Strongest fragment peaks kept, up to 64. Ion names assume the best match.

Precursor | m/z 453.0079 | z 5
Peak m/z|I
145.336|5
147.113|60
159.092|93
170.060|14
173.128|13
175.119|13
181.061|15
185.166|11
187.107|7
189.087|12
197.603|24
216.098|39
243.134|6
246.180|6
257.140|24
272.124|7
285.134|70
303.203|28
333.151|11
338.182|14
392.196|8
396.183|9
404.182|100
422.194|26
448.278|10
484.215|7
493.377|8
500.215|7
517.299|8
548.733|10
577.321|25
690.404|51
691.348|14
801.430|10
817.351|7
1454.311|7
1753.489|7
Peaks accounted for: b3-H2O = 404.182; immonium W = 159.092; b2 = 285.134; y1 = 147.113; int(TN) = 216.098; y3 = 303.203; b3 = 422.194; a2 = 257.140; int(HTV) = 338.182; int(ST) = 189.087; b5²⁺ = 333.151; b9²⁺ = 548.733; y18⁵⁺ = 396.183; y5 = 517.299; b8²⁺ = 484.215; int(VDG) = 272.124; y2 = 246.180
Best hit: HFHWGSTNEHGSEHTVDGVK - high
PTMs: none; Molecular formula: C98H137N31O32; Share of listed intensity explained: 67%; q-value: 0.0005; Protein: Carbonic anhydrase 1 (CA1, P00915); Termini: one end was not made by the enzyme; Order not fixed by the main ion series: H1-F2, W4-G5, S6-N8, H10-T15, V16-D17

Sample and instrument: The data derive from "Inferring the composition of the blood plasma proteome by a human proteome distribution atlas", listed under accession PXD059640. The sample comes from Homo sapiens. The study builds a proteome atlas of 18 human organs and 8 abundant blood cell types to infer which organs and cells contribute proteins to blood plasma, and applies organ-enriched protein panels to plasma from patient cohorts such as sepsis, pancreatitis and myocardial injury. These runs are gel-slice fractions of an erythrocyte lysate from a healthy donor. The digesting enzyme was trypsin. Acquisition details: instrument Q Exactive, fragmentation HCD.